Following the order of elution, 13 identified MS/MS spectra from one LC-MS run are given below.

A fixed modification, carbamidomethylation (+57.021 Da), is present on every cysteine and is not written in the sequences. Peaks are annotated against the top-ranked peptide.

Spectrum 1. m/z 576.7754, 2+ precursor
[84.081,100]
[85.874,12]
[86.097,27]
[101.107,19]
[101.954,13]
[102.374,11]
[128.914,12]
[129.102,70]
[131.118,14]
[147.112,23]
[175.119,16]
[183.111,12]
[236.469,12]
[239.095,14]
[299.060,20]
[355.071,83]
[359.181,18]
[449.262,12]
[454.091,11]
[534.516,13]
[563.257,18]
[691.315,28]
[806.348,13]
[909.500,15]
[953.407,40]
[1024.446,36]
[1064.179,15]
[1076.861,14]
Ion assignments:
ion	m/z
y1+	175.119
y8+	953.407
y9+	1024.446
b2-NH3+	183.111
a1+	101.107
Imm-K-NH3	84.081
Putative peptide: KAACEAEFAR
How sure: fairly high, 90%
Theoretical neutral mass: 1151.5393 Da | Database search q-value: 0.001

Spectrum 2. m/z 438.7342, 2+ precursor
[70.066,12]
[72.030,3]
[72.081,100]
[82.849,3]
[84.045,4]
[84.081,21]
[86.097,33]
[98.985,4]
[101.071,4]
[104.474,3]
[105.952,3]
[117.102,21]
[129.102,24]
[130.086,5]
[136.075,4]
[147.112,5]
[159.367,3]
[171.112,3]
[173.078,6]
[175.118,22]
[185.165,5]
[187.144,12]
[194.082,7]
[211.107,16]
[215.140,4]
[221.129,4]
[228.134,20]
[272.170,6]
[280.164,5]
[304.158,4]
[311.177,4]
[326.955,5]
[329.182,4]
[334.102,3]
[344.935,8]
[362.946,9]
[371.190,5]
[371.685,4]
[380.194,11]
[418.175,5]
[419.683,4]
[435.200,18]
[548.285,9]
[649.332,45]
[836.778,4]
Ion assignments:
ion	m/z
y1+	175.118
y2+	304.158
y3+	435.200
y4+	548.285
y5+	649.332
b2+	228.134
b3+	329.182
y3-NH3+	418.175
y6-H2O++	380.194
b2-NH3+	211.107
int TI-CO	187.144
int TI	215.140
Imm-V	72.081
Imm-E-H2O	84.045
Imm-L/I	86.097
Imm-Q	101.071
Putative peptide: VQTIMER
How sure: high, 99%
Theoretical neutral mass: 875.4535 Da | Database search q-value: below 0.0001

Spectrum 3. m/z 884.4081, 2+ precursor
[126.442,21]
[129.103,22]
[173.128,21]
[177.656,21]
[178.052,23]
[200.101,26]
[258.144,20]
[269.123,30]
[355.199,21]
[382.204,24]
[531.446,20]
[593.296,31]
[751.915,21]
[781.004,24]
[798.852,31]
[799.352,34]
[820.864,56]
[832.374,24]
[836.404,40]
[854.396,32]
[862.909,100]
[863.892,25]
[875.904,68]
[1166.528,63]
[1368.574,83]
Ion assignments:
ion	m/z
y5+	593.296
y8+	836.404
y12+	1166.528
y14+	1368.574
b2+	200.101
y1-H2O+	129.103
b3-H2O+	269.123
b4-H2O+	382.204
prec-NH3++	875.904
Putative peptide: QASISDGGSETAASEMVK
How sure: fairly high, 90%
Theoretical neutral mass: 1766.7993 Da | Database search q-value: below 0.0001

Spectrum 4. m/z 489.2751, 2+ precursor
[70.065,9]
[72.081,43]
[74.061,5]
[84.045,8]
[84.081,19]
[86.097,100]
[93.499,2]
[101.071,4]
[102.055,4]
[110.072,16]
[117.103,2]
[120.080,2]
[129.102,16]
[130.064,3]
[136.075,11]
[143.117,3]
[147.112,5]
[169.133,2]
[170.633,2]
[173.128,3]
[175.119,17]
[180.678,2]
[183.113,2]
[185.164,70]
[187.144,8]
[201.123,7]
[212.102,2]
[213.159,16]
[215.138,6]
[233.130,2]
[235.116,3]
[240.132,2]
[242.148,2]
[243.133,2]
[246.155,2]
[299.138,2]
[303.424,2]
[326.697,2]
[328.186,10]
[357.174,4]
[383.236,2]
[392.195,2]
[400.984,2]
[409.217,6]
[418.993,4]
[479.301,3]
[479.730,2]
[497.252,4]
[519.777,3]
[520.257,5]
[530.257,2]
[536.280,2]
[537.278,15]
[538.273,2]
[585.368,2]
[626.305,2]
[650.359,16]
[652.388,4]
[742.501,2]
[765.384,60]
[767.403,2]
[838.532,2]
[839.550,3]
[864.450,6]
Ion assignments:
ion	m/z
y1+	175.119
y2+	246.155
y3+	409.217
y4+	537.278
y5+	650.359
y6+	765.384
y7+	864.450
b2+	213.159
b3+	328.186
y3-NH3+	392.195
a2+	185.164
int IQ	242.148
int DIQ	357.174
Imm-V	72.081
Imm-Q-NH3	84.045
Imm-L/I	86.097
Imm-Q	101.071
Imm-Y	136.075
Putative peptide: LVDIQYAR
How sure: high, 99%
Theoretical neutral mass: 976.5342 Da | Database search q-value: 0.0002

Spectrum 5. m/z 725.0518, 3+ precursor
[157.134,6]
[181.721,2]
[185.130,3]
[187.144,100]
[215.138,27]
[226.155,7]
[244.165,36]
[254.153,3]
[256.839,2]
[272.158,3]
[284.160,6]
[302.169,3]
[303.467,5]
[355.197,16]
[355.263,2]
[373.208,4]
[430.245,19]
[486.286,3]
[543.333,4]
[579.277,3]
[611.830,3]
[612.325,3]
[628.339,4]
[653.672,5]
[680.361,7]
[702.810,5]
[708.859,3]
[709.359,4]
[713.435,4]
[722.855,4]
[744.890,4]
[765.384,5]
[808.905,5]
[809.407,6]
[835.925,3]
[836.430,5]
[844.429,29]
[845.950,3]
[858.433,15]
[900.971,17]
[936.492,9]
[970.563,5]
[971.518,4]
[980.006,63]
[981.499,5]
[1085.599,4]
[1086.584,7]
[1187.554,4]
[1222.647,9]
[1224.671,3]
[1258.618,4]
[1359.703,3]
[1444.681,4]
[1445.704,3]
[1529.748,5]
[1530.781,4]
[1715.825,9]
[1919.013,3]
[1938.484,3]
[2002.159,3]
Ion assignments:
ion	m/z
y2+	244.165
y3+	430.245
y4+	543.333
y6+	713.435
y8+	970.563
y9+	1085.599
y10+	1222.647
y10++	611.830
y11+	1359.703
y11++	680.361
y13++	808.905
y14++	844.429
y15++	900.971
y16++	936.492
y17++	980.006
y17+++	653.672
b2+	215.138
b3+	302.169
b4+	373.208
b5+	486.286
y2-H2O+	226.155
y14-NH3++	835.925
b3-H2O+	284.160
b4-H2O+	355.197
a2+	187.144
int AI-CO	157.134
int AI	185.130
int LSA	272.158
y13++ isotope	809.407
y14-NH3++ isotope	836.430
Putative peptide: TLSAIAEQHHDEKGLIWPK
How sure: high, 99%
Theoretical neutral mass: 2172.1328 Da | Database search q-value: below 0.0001

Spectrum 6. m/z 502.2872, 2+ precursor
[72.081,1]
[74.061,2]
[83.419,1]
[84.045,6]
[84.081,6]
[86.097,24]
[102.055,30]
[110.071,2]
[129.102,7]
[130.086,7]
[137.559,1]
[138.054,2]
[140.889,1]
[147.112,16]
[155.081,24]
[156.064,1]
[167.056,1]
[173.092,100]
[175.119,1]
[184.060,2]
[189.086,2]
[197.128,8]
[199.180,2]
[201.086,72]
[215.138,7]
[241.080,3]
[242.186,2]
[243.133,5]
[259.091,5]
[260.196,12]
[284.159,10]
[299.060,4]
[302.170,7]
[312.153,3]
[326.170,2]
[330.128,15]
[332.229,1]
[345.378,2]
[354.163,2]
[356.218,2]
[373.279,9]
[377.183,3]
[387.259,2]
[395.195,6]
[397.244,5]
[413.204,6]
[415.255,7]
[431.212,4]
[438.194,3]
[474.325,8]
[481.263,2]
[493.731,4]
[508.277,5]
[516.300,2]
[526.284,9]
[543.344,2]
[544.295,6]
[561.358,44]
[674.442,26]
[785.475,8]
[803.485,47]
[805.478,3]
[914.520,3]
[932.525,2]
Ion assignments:
ion	m/z
y1+	147.112
y2+	260.196
y3+	373.279
y4+	474.325
y5+	561.358
y6+	674.442
y7+	803.485
y8+	932.525
b2+	201.086
b3+	330.128
y1-H2O+	129.102
y1-NH3+	130.086
y2-H2O+	242.186
y5-H2O+	543.344
y7-H2O+	785.475
y8-H2O+	914.520
a2+	173.092
int ST	189.086
int TL-H2O	197.128
int TL	215.138
int EE-H2O	241.080
int EI	243.133
int EE	259.091
int IST-H2O	284.159
int IST	302.170
int ISTL	415.255
int EIST	431.212
Imm-T	74.061
Imm-E-H2O	84.045
Imm-K-NH3	84.081
Imm-L/I	86.097
Imm-E	102.055
Putative peptide: AEEISTLIK
How sure: high, 99%
Theoretical neutral mass: 1002.5597 Da | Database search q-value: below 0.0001

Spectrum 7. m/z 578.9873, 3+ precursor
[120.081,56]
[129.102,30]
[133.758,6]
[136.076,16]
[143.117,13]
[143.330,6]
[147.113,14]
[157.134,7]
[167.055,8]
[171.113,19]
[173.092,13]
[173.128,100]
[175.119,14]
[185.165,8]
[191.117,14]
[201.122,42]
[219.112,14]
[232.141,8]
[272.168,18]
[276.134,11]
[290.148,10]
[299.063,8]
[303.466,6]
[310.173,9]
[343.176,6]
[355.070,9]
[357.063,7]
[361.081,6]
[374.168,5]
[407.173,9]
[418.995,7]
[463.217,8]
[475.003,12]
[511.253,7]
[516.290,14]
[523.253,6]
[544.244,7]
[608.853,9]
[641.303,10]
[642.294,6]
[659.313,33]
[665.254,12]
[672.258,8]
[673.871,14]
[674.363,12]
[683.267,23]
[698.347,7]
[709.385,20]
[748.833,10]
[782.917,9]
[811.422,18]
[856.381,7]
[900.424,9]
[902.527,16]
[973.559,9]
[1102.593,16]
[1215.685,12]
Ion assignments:
ion	m/z
y1+	147.113
y8+	902.527
y9+	973.559
y10+	1102.593
y11+	1215.685
y12++	673.871
y13++	709.385
y14++	782.917
y15++	811.422
b2+	171.113
y1-H2O+	129.102
a2+	143.117
int GFA	276.134
int GFAM	407.173
Imm-F	120.081
Putative peptide: IGFAMIEAAEKEGKLK
How sure: high, 99%
Theoretical neutral mass: 1733.9386 Da | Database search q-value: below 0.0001

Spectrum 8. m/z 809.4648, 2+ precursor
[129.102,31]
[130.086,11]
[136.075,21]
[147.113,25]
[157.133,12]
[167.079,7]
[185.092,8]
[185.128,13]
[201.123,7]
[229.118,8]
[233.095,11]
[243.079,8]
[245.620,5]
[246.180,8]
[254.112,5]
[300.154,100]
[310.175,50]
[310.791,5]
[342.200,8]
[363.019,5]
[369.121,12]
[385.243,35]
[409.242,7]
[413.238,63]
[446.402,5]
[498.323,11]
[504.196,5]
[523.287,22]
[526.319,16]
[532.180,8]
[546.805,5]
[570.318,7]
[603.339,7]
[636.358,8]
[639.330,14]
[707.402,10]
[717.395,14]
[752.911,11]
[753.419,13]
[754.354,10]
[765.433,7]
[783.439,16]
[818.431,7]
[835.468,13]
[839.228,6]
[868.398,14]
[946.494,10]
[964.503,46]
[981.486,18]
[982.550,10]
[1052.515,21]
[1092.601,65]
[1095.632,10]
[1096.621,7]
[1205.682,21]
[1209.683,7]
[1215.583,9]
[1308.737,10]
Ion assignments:
ion	m/z
y1+	147.113
y2+	310.175
y3+	409.242
y4+	523.287
y5+	636.358
y6+	707.402
y7+	835.468
y8+	964.503
y9+	1092.601
y9++	546.805
y10+	1205.682
y10++	603.339
y12++	717.395
y13++	752.911
b2+	185.128
b3+	300.154
b4+	413.238
b5+	526.319
b9+	982.550
b10+	1095.632
b11+	1209.683
b12+	1308.737
y1-H2O+	129.102
y1-NH3+	130.086
y7-NH3+	818.431
y8-H2O+	946.494
b7-H2O+	765.433
a2+	157.133
a4+	385.243
a5+	498.323
int DL-CO	201.123
int DL	229.118
int DLI	342.200
Imm-Y	136.075
y13++ isotope	753.419
Putative peptide: IADLIKEQALNVYK
How sure: high, 99%
Theoretical neutral mass: 1616.9138 Da | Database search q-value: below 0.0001

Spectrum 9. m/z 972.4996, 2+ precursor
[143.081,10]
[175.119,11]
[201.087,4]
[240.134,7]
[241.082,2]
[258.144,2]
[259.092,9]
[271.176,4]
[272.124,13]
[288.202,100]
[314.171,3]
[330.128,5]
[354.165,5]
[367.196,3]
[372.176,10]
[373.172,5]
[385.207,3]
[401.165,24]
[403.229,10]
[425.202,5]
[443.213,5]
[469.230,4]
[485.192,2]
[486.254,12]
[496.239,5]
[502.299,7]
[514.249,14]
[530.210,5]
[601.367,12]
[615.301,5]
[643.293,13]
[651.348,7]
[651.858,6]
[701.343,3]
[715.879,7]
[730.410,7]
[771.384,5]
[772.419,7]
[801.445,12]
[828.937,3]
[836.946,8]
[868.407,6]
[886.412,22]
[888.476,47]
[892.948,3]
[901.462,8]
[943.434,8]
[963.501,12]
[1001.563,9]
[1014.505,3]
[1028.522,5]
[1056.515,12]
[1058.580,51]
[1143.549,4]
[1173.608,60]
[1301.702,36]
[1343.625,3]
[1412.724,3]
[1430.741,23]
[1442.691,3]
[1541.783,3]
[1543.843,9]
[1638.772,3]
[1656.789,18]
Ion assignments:
ion	m/z
y1+	175.119
y2+	288.202
y3+	403.229
y4+	502.299
y5+	601.367
y6+	730.410
y7+	801.445
y8+	888.476
y9+	1001.563
y10+	1058.580
y11+	1173.608
y12+	1301.702
y12++	651.348
y13+	1430.741
y13++	715.879
y14+	1543.843
y14++	772.419
y15++	836.946
y16++	901.462
b2+	143.081
b3+	272.124
b4+	401.165
b5+	514.249
b6+	643.293
b7+	771.384
b8+	886.412
b9+	943.434
b10+	1056.515
b11+	1143.549
b13+	1343.625
b14+	1442.691
b15+	1541.783
b16+	1656.789
y2-NH3+	271.176
y13-H2O+	1412.724
y16-NH3++	892.948
b5-H2O+	496.239
b8-H2O+	868.407
b16-H2O+	1638.772
a4+	373.172
a5+	486.254
a6+	615.301
a10+	1028.522
prec-H2O++	963.501
int AE	201.087
int EK-H2O	240.134
int EE-H2O	241.082
int EK	258.144
int EE	259.092
int VVD	314.171
int AEE	330.128
int EEL-H2O	354.165
int EEL	372.176
int AEEL	443.213
Putative peptide: AAEELEKDGISAEVVDLR
How sure: high, 99%
Theoretical neutral mass: 1942.9848 Da | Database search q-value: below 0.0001

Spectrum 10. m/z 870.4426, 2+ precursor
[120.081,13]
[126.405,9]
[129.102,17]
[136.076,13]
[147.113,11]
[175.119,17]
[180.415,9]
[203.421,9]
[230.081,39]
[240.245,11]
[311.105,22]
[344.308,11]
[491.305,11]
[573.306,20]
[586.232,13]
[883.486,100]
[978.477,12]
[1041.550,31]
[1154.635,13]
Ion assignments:
ion	m/z
y1+	147.113
y8+	883.486
y10+	1041.550
y11+	1154.635
b2+	311.105
b4+	586.232
y1-H2O+	129.102
Imm-F	120.081
Imm-Y	136.076
Putative peptide: YM(ox)FQLGTPPSINEVK
How sure: fairly high, 90%
Theoretical neutral mass: 1738.8600 Da | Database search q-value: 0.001

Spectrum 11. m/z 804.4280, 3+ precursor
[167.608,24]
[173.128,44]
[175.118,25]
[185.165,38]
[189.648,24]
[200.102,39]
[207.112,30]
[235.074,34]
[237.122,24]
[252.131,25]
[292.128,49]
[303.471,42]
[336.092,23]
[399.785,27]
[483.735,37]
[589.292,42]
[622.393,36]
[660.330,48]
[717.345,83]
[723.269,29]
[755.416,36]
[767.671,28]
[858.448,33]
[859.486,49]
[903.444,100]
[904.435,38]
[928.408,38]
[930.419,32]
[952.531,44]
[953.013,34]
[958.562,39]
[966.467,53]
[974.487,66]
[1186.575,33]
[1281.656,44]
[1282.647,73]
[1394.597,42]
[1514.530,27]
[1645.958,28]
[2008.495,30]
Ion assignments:
ion	m/z
y6+	589.292
y7+	660.330
y8+	717.345
y10+	903.444
y11+	974.487
b3+	292.128
b8+	859.486
b9+	958.562
a2+	207.112
Putative peptide: AYGLNKVIVSTYQAVSGAGNEAAK
How sure: fairly high, 90%
Theoretical neutral mass: 2410.2492 Da | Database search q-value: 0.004

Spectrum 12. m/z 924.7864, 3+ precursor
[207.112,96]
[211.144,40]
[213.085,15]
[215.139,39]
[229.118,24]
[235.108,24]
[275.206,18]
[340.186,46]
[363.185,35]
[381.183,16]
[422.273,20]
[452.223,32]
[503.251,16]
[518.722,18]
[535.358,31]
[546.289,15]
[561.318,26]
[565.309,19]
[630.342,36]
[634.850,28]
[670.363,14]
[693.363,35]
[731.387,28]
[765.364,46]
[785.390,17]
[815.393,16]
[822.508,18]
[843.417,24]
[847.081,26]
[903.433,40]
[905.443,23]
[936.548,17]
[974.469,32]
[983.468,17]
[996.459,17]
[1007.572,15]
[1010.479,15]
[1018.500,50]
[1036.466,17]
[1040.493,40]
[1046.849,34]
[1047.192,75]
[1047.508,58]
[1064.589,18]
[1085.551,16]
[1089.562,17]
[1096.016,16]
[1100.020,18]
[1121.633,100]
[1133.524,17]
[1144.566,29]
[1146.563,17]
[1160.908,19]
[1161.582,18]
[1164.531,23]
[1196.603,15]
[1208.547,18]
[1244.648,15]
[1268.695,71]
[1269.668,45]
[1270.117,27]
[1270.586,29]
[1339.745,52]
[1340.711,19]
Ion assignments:
ion	m/z
y2+	275.206
y3+	422.273
y4+	535.358
y7+	822.508
y8+	936.548
y9+	1007.572
y10+	1064.589
y11+	1121.633
y11++	561.318
y12+	1268.695
y12++	634.850
y13+	1339.745
y13++	670.363
y19++	1018.500
y20++	1100.020
y21++	1164.531
b2+	235.108
y18-NH3++	974.469
a2+	207.112
int PIE	340.186
int PIEY	503.251
Putative peptide: SFPIEYAM(ox)NNSYAFGGANSSIIFKK
How sure: high, 99%
Theoretical neutral mass: 2771.3265 Da | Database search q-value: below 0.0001

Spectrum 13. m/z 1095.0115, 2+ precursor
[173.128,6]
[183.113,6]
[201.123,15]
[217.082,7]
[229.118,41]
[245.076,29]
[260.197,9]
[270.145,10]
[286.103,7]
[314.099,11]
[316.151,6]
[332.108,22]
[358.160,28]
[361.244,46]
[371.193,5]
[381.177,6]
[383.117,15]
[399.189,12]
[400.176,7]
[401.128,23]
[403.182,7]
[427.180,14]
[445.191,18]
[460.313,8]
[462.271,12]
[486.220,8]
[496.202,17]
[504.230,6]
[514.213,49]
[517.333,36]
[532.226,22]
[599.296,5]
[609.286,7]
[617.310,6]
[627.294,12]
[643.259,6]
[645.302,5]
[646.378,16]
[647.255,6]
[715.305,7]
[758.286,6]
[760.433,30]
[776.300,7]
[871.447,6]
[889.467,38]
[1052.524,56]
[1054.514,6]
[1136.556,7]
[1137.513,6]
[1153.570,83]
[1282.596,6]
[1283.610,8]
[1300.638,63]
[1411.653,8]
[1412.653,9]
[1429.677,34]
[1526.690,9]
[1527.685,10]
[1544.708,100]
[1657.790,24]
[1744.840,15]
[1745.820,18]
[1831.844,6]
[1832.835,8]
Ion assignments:
ion	m/z
y2+	260.197
y3+	361.244
y4+	460.313
y5+	517.333
y6+	646.378
y8+	889.467
y9+	1052.524
y10+	1153.570
y11+	1300.638
y12+	1429.677
y13+	1544.708
y14+	1657.790
y15+	1744.840
y16+	1831.844
b2+	229.118
b3+	358.160
b4+	445.191
b5+	532.226
b6+	645.302
y8-H2O+	871.447
y10-NH3+	1136.556
y11-NH3+	1283.610
y12-NH3+	1412.653
y13-H2O+	1526.690
y13-NH3+	1527.685
b4-H2O+	427.180
b5-H2O+	514.213
b6-H2O+	627.294
a2+	201.123
a5+	504.230
a6+	617.310
int ES	217.082
int DE	245.076
int DES-H2O	314.099
int SID	316.151
int DES	332.108
int SSID	403.182
y16+ isotope	1832.835
Putative peptide: IDESSIDEFTYENEGVTLK
How sure: high, 99%
Theoretical neutral mass: 2188.0059 Da | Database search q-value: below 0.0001

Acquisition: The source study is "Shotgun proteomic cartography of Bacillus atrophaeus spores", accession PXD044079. Origin (species): Bacillus atrophaeus ATCC 9372. Sample conditions: strain: ATCC 9372; material: spores; extract: SDS-PAGE single band, trypsin digest. Digested with trypsin. MS instrument: Q Exactive HF.